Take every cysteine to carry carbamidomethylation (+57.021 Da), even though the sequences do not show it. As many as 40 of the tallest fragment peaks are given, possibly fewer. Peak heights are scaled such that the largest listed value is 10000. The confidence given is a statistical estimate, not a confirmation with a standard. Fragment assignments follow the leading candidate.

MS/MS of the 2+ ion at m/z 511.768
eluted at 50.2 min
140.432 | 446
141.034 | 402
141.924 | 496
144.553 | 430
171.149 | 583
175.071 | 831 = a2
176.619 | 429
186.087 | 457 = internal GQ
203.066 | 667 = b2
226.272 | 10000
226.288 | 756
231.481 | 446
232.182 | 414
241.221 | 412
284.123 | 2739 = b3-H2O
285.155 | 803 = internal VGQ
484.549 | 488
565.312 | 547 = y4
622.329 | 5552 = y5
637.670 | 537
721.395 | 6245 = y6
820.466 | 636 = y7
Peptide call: DSVVGQVYR (99%)
PTMs: none; Chemical formula: C44H71N13O15; Intensity explained: 54%; Backbone bonds with an ion: 4 of 8; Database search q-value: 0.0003

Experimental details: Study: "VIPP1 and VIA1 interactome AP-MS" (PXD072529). Species in the dataset: Synechocystis sp. PCC 6803 and Chlamydomonas reinhardtii. Experimental condition: extract: co-immunoprecipitation eluate, in-gel trypsin digest. Cleavage enzyme: trypsin. Fragmentation mode: HCD.